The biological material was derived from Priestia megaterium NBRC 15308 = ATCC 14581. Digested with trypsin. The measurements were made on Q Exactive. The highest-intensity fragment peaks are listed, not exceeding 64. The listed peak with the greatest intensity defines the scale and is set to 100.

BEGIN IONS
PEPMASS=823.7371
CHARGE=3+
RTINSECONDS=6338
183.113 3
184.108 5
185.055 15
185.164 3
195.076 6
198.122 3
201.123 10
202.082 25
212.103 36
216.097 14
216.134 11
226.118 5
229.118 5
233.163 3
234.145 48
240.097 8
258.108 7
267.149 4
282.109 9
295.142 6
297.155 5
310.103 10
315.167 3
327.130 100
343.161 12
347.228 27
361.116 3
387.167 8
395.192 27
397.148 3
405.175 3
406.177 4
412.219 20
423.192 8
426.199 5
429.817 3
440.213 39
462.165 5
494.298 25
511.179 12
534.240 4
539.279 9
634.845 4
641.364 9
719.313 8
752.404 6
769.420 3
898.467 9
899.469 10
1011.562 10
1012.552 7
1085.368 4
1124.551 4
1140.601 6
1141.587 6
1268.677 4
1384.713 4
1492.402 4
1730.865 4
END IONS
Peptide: SNPNDLVTNMDKEIEQFFISK (confident)
Modified residues: none
Formula: C108H169N27O37S
Theoretical neutral mass: 2468.1893 Da
Intensity explained: 63%
Source protein: inositol-phosphate phosphatase (BG04_3651, A0A0B6AHJ6)
Location: 37-57
Neutral mass: 2468.189 Da
Interpreted peaks: y2 (234.145), y3 (347.228), y4 (494.298), y5 (641.364), y6 (769.420), y7 (898.467), y8 (1011.562), y9 (1140.601), y10 (1268.677), y10^2+ (634.845), b2 (202.082), y2-H2O (216.134), y6-NH3 (752.404), b2-NH3 (185.055), b3-NH3 (282.109), b5-NH3 (511.179), int VTN-H2O (297.155), int VTN (315.167), int PND (327.130), int NDL (343.161), int NMD (361.116), int EQF-H2O (387.167), int EQF (405.175), int PNDL (440.213), int TNMD (462.165), int PNDLV (539.279), y7 isotope (899.469)